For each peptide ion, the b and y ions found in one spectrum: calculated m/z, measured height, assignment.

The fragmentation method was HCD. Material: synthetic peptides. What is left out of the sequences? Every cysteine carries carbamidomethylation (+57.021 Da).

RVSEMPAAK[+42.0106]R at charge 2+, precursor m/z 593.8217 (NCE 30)
mz 175.1190 abund 100 (y1+)
mz 343.2088 abund 9 (b3+)
mz 421.7131 abund 6 (b8++)
mz 472.2514 abund 57 (b4+)
mz 584.3515 abund 45 (y5+)
mz 603.2919 abund 52 (b5+)
mz 715.3920 abund 63 (y6+)
mz 771.3818 abund 29 (b7+)
mz 842.4189 abund 52 (b8+)
mz 931.4666 abund 46 (y8+)
mz 1012.5244 abund 66 (b9+)
mz 1030.5350 abund 77 (y9+)

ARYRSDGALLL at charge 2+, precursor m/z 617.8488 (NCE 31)
mz 132.1019 abund 5 (y1+)
mz 228.1455 abund 3 (b2+)
mz 245.1860 abund 17 (y2+)
mz 317.6746 abund 1 (b5++)
mz 375.1881 abund 100 (b6++)
mz 403.6988 abund 3 (b7++)
mz 439.2174 abund 11 (b8++)
mz 495.7594 abund 39 (b9++)
mz 547.3099 abund 2 (b4+)
mz 552.3015 abund 43 (b10++)
mz 749.3689 abund 4 (b6+)
mz 877.4275 abund 3 (b8+)
mz 990.5115 abund 4 (b9+)
mz 1007.5520 abund 6 (y9+)

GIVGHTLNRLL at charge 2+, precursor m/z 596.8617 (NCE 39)
mz 132.1019 abund 13 (y1+)
mz 171.1128 abund 40 (b2+)
mz 245.1860 abund 4 (y2+)
mz 270.1812 abund 4 (b3+)
mz 396.7218 abund 5 (b8++)
mz 401.2871 abund 7 (y3+)
mz 433.7640 abund 20 (y7++)
mz 462.2747 abund 11 (y8++)
mz 464.2616 abund 5 (b5+)
mz 511.8089 abund 9 (y9++)
mz 515.3300 abund 21 (y4+)
mz 565.3093 abund 4 (b6+)
mz 628.4141 abund 41 (y5+)
mz 729.4617 abund 100 (y6+)
mz 866.5207 abund 22 (y7+)
mz 923.5421 abund 66 (y8+)
mz 1022.6105 abund 24 (y9+)

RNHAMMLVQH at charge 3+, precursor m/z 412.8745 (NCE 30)
mz 156.0768 abund 100 (y1+)
mz 204.6087 abund 68 (b3++)
mz 240.1273 abund 90 (b4++)
mz 271.1513 abund 18 (b2+)
mz 284.1353 abund 18 (y2+)
mz 305.6476 abund 49 (b5++)
mz 371.1678 abund 40 (b6++)
mz 383.2037 abund 22 (y3+)
mz 408.2102 abund 95 (b3+)
mz 427.7098 abund 16 (b7++)
mz 477.2440 abund 5 (b8++)
mz 479.2473 abund 50 (b4+)
mz 483.7361 abund 1 (y8++)
mz 496.2878 abund 20 (y4+)
mz 610.2878 abund 27 (b5+)
mz 627.3283 abund 18 (y5+)
mz 741.3283 abund 21 (b6+)
mz 758.3688 abund 7 (y6+)
mz 854.4124 abund 13 (b7+)
mz 953.4808 abund 6 (b8+)

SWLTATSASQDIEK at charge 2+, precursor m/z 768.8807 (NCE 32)
mz 147.1128 abund 8 (y1+)
mz 274.1186 abund 100 (b2+)
mz 276.1554 abund 6 (y2+)
mz 387.2027 abund 12 (b3+)
mz 389.2395 abund 7 (y3+)
mz 488.2504 abund 5 (b4+)
mz 504.2664 abund 9 (y4+)
mz 559.2875 abund 2 (b5+)
mz 632.3250 abund 6 (y5+)
mz 719.3570 abund 19 (y6+)
mz 790.3941 abund 17 (y7+)
mz 877.4261 abund 25 (y8+)
mz 978.4738 abund 39 (y9+)
mz 1049.5110 abund 28 (y10+)
mz 1150.5586 abund 44 (y11+)
mz 1263.6427 abund 19 (y12+)

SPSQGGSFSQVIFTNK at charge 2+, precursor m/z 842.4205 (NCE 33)
mz 147.1128 abund 22 (y1+)
mz 185.0921 abund 53 (b2+)
mz 261.1557 abund 53 (y2+)
mz 272.1241 abund 25 (b3+)
mz 362.2034 abund 63 (y3+)
mz 400.1827 abund 18 (b4+)
mz 457.2041 abund 6 (b5+)
mz 509.2718 abund 100 (y4+)
mz 514.2256 abund 9 (b6+)
mz 601.2576 abund 6 (b7+)
mz 622.3559 abund 50 (y5+)
mz 721.4243 abund 24 (y6+)
mz 748.3260 abund 6 (b8+)
mz 798.9045 abund 24 (y15++)
mz 849.4828 abund 8 (y7+)
mz 936.5149 abund 24 (y8+)
mz 963.4166 abund 16 (b10+)
mz 1062.4851 abund 17 (b11+)
mz 1083.5834 abund 21 (y9+)
mz 1170.6154 abund 12 (y10+)
mz 1175.5691 abund 13 (b12+)
mz 1227.6368 abund 22 (y11+)
mz 1284.6583 abund 70 (y12+)
mz 1412.7168 abund 11 (y13+)
mz 1499.7489 abund 25 (y14+)

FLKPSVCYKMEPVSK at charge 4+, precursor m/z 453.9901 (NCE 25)
mz 147.1128 abund 8 (y1+)
mz 215.6366 abund 9 (y4++)
mz 234.1448 abund 18 (y2+)
mz 261.1598 abund 8 (b2+)
mz 287.1734 abund 1 (b5++)
mz 333.2133 abund 4 (y3+)
mz 336.7076 abund 2 (b6++)
mz 375.2038 abund 1 (b9+++)
mz 381.1842 abund 5 (y9+++)
mz 389.2547 abund 2 (b3+)
mz 409.7257 abund 2 (y7++)
mz 416.7229 abund 2 (b7++)
mz 430.2660 abund 26 (y4+)
mz 461.8982 abund 4 (b11+++)
mz 475.5686 abund 8 (y12+++)
mz 491.2573 abund 12 (y8++)
mz 494.2491 abund 4 (b12+++)
mz 498.2546 abund 2 (b8++)
mz 518.2669 abund 67 (y13+++)
mz 555.9616 abund 18 (y14+++)
mz 559.3086 abund 3 (y5+)
mz 571.2726 abund 49 (y9++)
mz 573.3395 abund 9 (b5+)
mz 620.8069 abund 6 (y10++)
mz 627.8223 abund 3 (b10++)
mz 664.3229 abund 6 (y11++)
mz 672.4079 abund 5 (b6+)
mz 690.3491 abund 9 (y6+)
mz 692.3436 abund 10 (b11++)
mz 712.8492 abund 100 (y12++)
mz 740.8700 abund 2 (b12++)
mz 776.8967 abund 1 (y13++)
mz 818.4440 abund 4 (y7+)
mz 833.4388 abund 1 (y14++)
mz 981.5074 abund 1 (y8+)
mz 1141.5381 abund 1 (y9+)

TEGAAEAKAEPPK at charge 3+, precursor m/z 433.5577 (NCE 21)
mz 231.0975 abund 17 (b2+)
mz 341.2183 abund 7 (y3+)
mz 370.7187 abund 5 (y7++)
mz 470.7585 abund 4 (y9++)
mz 506.2771 abund 3 (y10++)
mz 534.7878 abund 100 (y11++)
mz 541.2980 abund 2 (y5+)
mz 599.3091 abund 14 (y12++)
mz 740.4301 abund 1 (y7+)

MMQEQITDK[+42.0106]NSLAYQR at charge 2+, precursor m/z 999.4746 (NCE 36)
mz 175.1190 abund 42 (y1+)
mz 263.0883 abund 18 (b2+)
mz 303.1775 abund 24 (y2+)
mz 391.1468 abund 29 (b3+)
mz 466.2408 abund 31 (y3+)
mz 520.1894 abund 15 (b4+)
mz 537.2780 abund 36 (y4+)
mz 650.3621 abund 17 (y5+)
mz 737.3940 abund 28 (y6+)
mz 851.4370 abund 33 (y7+)
mz 1021.5425 abund 68 (y8+)
mz 1136.5695 abund 34 (y9+)
mz 1237.6172 abund 100 (y10+)
mz 1350.7012 abund 53 (y11+)
mz 1478.7598 abund 16 (y12+)
mz 1607.8024 abund 18 (y13+)

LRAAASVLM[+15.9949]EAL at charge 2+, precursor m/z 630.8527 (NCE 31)
mz 132.1019 abund 24 (y1+)
mz 203.1390 abund 19 (y2+)
mz 270.1924 abund 3 (b2+)
mz 332.1816 abund 5 (y3+)
mz 335.2057 abund 7 (b7++)
mz 341.2296 abund 2 (b3+)
mz 391.7478 abund 38 (b8++)
mz 412.2667 abund 4 (b4+)
mz 465.2655 abund 60 (b9++)
mz 479.2170 abund 8 (y4+)
mz 483.3038 abund 11 (b5+)
mz 529.7868 abund 31 (b10++)
mz 565.3054 abund 4 (b11++)
mz 570.3358 abund 13 (b6+)
mz 574.3106 abund 5 (y11++)
mz 592.3011 abund 3 (y5+)
mz 669.4042 abund 73 (b7+)
mz 782.4883 abund 100 (b8+)
mz 929.5237 abund 28 (b9+)
mz 1058.5663 abund 20 (b10+)
mz 1129.6034 abund 7 (b11+)